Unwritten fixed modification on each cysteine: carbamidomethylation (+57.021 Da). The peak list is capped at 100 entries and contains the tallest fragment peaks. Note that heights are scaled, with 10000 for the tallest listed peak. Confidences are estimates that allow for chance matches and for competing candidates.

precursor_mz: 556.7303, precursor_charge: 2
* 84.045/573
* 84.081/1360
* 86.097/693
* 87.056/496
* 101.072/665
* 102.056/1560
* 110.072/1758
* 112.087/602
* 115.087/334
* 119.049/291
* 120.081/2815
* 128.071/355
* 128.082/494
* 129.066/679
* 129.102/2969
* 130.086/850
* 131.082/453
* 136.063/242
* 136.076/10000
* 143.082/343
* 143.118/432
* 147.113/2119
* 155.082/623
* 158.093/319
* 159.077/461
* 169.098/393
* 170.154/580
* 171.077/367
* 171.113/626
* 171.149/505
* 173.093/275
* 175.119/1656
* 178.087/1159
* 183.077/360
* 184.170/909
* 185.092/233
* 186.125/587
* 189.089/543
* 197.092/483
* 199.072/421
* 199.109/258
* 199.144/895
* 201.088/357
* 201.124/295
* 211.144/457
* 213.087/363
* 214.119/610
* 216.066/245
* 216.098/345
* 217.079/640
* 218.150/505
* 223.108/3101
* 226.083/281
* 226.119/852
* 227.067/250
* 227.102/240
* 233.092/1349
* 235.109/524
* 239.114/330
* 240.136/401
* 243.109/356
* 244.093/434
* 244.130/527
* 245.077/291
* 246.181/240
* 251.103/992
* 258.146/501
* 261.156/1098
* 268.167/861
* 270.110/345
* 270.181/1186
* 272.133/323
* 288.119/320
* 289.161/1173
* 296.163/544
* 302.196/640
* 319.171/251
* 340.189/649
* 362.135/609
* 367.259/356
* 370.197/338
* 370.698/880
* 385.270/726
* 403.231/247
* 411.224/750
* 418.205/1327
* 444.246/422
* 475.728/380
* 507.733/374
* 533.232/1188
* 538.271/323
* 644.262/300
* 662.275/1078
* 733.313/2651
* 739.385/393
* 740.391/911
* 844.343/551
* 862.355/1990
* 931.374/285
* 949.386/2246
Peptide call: YSEAEDENR [0.99]
Modified residues: none; Calculated monoisotopic mass: 1111.4418 Da; Intensity explained: 43%; Cleavages seen: 8 of 8; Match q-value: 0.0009; Protein: Apyrase apy-1 (apy-1, Q19202); Neutral mass: 1111.446 Da; Stretches of unproven order: none
Peak annotations:
84.045: Imm-E-H2O
87.056: Imm-N
102.056: Imm-E
112.087: Imm-R-NH3
136.076: Imm-Y
158.093: y1-NH3
175.119: y1
223.108: a2
233.092: b2-H2O
251.103: b2
270.110: internal SEA-H2O
272.133: y2-NH3
288.119: internal SEA
289.161: y2
362.135: b3-H2O
418.205: y3
533.232: y4
644.262: y5-H2O
662.275: y5
733.313: y6
844.343: y7-H2O
862.355: y7
931.374: y8-H2O
949.386: y8

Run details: Organisms in this study: Caenorhabditis elegans and Homo sapiens. Digest: trypsin. Instrument: Q Exactive HF, HCD.